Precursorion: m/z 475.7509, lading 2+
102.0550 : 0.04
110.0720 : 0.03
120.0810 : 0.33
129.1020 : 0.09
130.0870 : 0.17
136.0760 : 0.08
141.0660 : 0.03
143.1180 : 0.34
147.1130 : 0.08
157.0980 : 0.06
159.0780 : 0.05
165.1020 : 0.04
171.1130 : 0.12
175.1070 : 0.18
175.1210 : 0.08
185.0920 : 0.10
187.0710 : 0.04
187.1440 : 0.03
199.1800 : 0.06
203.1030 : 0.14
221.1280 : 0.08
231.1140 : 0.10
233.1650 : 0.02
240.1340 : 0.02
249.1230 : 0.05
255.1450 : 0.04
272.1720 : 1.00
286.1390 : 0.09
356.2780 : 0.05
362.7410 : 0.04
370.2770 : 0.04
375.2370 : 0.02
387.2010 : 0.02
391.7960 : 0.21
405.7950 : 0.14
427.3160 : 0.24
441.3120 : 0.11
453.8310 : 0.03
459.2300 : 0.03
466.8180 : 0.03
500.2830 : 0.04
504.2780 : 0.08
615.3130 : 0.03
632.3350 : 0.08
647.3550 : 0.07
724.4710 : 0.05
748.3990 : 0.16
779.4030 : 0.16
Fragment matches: 175.1210 (y1); 272.1720 (y2); 387.2010 (y3); 500.2830 (y4); 647.3550 (y5); 748.3990 (y6); 203.1030 (b2); 255.1450 (y2-NH3); 185.0920 (b2-H2O); 286.1390 (b3-H2O); 175.1070 (a2); 221.1280 (int TF-CO); 231.1140 (int TF-H2O); 249.1230 (int TF); 120.0810 (imm F)
Plausible peptides: {"TTTFIDPR": 0.99}
Elemental formula: C42H67N11O14
Calculated monoisotopic mass: 949.4869 Da
Bonds covered: 6 of 7
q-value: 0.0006
From protein: E3 ubiquitin-protein ligase HECW2 (Hecw2, Q6I6G8)
Position in protein: 1016-1023

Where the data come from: The sample material stems from Mus musculus. Sample conditions: material: brain. Proteins were proteolysed with trypsin. Run on Q Exactive.